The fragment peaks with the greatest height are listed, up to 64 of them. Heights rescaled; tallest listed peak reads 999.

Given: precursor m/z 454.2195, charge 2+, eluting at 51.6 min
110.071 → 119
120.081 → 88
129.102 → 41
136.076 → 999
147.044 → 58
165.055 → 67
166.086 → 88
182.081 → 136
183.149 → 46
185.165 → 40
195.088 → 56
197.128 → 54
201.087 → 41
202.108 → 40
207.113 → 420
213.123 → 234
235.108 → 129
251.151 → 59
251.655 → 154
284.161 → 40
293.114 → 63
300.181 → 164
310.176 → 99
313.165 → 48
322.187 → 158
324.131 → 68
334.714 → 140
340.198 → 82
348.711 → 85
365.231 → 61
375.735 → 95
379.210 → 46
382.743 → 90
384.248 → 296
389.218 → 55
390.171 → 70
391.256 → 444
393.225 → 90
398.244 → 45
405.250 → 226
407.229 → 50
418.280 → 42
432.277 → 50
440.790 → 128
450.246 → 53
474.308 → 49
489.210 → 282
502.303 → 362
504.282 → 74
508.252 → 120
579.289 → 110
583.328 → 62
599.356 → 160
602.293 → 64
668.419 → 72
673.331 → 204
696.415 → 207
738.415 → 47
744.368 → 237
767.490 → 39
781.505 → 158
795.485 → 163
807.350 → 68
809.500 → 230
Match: YAALHGEF (99%)
Precursor mass error: +1.0 ppm
Explained intensity: 36%
Measured neutral mass: 906.424 Da
Ion assignments:
imm(H) 110.071
imm(F) 120.081
imm(Y) 136.076
y1 166.086
a2 207.113
b2 235.108
internal ALH 322.187
internal HGE 324.131
internal ALHG 379.210
internal AALH 393.225
y4 489.210
y5 602.293
y6 673.331
y7 744.368

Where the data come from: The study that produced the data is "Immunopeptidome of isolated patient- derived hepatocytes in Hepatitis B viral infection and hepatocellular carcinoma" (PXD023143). The sample material stems from Homo sapiens. Recorded for this sample: extract: HLA-I bound peptides (immunoprecipitation). Data were acquired on peptides that had not been treated with a protease. Recorded with HCD fragmentation (instrument: Orbitrap Fusion Lumos).